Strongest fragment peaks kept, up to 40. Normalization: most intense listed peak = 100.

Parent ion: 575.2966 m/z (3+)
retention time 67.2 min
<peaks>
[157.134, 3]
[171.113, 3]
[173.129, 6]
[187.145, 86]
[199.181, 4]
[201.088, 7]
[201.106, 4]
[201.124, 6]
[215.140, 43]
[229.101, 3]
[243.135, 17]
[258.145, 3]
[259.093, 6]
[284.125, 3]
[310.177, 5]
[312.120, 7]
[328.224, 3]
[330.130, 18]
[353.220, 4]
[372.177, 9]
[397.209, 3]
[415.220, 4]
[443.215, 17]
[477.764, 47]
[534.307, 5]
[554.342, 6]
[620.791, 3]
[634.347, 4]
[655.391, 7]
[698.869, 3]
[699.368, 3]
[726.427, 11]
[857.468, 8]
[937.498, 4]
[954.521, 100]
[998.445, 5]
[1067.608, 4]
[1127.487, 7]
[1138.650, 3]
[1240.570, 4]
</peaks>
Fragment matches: 171.113 (b2+), 310.177 (y2+), 353.220 (b4-H2O+), 620.791 (y10++), 998.445 (y8+), 1127.487 (y9+), 1240.570 (y10+)
Sequence: LGISLIETDDKNDYK (prob. 90%)
Molecular formula: C75H122N18O28
Monoisotopic mass: 1722.8676 Da
Mass error: +0.2 ppm
Explained intensity: 6%
Taxon: Danio rerio
Precursor neutral mass: 1722.868 Da
Order not shown by the fragments: L1-G2, I3-L5, T8-D13, Y14-K15
Likely also present: TIIEEAIPMATGPKPR (3+, m/z 575.32): 215.140 (b2+), 328.224 (b3+), 554.342 (y5+), 655.391 (y6+), 726.427 (y7+), 857.468 (y8+), 954.521 (y9+), 1067.608 (y10+)

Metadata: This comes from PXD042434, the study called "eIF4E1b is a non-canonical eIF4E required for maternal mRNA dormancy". Material from Danio rerio was analysed. Proteolytic enzyme: trypsin. Fragmentation was carried out by HCD.